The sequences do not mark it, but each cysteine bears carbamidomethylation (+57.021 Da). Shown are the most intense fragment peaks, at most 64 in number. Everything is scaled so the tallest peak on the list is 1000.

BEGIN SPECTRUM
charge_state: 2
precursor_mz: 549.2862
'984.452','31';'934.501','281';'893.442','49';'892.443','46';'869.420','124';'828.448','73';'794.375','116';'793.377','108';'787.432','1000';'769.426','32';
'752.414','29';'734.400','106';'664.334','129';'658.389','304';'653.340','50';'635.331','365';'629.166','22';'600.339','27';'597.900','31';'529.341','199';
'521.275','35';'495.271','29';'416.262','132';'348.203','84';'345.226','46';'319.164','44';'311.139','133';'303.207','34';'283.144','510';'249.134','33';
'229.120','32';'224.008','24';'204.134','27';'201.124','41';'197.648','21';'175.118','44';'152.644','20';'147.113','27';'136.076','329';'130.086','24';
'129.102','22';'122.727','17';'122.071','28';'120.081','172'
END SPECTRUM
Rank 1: YFEELAAVR, 99%
PTMs: none; Elemental formula: C51H76N12O15; Calculated mass: 1096.5553 Da; Mass error: +2.3 ppm; Share of listed intensity explained: 63%; Backbone bonds with an ion: 7 of 8; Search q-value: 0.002; From protein: Nuclear factor related to kappa-B-binding protein (LOC113495804, A0A7E5VQE3); Protein positions: 202-210; Species: Trichoplusia ni; Residues the ladder does not order: A7-V8
Peak assignments: 120.08 -> Imm-F, 136.08 -> Imm-Y, 175.12 -> y1+, 283.14 -> a2+, 311.14 -> b2+, 345.23 -> y3+, 416.26 -> y4+, 529.34 -> y5+, 658.39 -> y6+, 769.43 -> y7-H2O+, 787.43 -> y7+, 934.50 -> y8+

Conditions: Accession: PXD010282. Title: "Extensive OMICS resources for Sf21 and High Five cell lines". The study covers Spodoptera frugiperda and Trichoplusia ni. Experimental condition: strain: High Five; material: cells; extract: tryptic peptides, high pH reversed-phase prefractionated; method: MaxQuant Andromeda peak list, HCD FTMS. The peptides come from proteins digested with trypsin. Charge deconvolution was applied to those fragments whose charge was readable.